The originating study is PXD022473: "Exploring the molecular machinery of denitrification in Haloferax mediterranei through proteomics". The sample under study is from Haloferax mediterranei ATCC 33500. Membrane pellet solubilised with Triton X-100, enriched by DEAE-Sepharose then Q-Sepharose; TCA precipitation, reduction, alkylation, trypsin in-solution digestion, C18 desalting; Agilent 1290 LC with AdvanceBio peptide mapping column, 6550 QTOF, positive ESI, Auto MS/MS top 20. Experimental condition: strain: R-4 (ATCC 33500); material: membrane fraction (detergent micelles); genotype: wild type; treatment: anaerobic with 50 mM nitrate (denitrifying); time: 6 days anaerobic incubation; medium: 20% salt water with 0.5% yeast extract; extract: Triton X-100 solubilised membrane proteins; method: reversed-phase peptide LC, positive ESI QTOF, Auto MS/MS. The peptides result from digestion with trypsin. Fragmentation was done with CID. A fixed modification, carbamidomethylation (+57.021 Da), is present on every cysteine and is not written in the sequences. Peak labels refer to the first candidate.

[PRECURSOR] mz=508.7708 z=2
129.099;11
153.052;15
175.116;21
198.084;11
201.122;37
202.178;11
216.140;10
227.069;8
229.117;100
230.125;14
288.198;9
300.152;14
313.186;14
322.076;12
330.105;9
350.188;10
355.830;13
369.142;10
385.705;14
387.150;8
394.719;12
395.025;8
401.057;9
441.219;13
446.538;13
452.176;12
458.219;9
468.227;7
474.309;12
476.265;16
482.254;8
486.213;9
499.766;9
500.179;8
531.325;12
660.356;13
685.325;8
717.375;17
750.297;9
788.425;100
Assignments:
- 175.116: y1
- 288.198: y2
- 474.309: y4
- 531.325: y5
- 660.356: y6
- 717.375: y7
- 788.425: y8
- 394.719: y8(2+)
- 229.117: b2
- 300.152: b3
- 486.213: b5
- 350.188: y7-H2O(2+)
- 385.705: y8-H2O(2+)
- 201.122: a2
- 458.219: a5
- 499.766: prec-H2O(2+)
- 387.150: internal EAGE
Proposed peptide: VEAGEGVSIR, probability 99%
Calculated monoisotopic mass: 1015.5298 Da | Precursor error: -2.7 ppm | Matched intensity: 62% | Bonds covered: 7 of 9 | From protein: Phosphoribosylformylglycinamidine cyclo-ligase (purM, I3R515) | Order taken from the database: V1-E2, V7-S8